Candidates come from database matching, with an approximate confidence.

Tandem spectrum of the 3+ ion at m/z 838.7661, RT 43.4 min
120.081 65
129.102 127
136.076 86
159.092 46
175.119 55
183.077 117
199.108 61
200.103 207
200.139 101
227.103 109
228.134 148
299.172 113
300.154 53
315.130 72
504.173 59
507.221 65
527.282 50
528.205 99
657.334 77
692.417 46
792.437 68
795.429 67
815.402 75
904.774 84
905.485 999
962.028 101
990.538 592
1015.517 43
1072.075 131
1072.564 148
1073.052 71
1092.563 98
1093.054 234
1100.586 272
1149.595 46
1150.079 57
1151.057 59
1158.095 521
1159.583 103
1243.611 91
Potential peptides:
1. AQDGYGLPEWIRISIGTPAENAR [99%]
Modifications: none
Molecular formula: C111H172N32O35
Error: +4.0 ppm
Matched intensity: 65%
Cleavages seen: 11 of 22
From protein: Histidinol-phosphate aminotransferase (hisC, B2UPR9)
Taxon: Akkermansia muciniphila
Observed mass: 2513.276 Da
Fragment ions:
175.119 y1 +R
657.334 y6
815.402 y8 +GT
1015.517 y10 +SI
792.437 y14^2+
905.485 y16^2+ +PE
962.028 y17^2+ +L
990.538 y18^2+ +G
1072.075 y19^2+ +Y
1100.586 y20^2+ +G
1158.095 y21^2+ +D
200.103 b2 +AQ
315.130 b3 +D
183.077 b2-NH3
199.108 internal TP
227.103 internal PE
136.076 imm Y
159.092 imm W

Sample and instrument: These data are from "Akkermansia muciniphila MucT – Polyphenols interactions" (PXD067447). Derived from Akkermansia muciniphila ATCC BAA-835. The digest was prepared with trypsin. Instrument: Orbitrap Exploris 480 (fragmentation by HCD).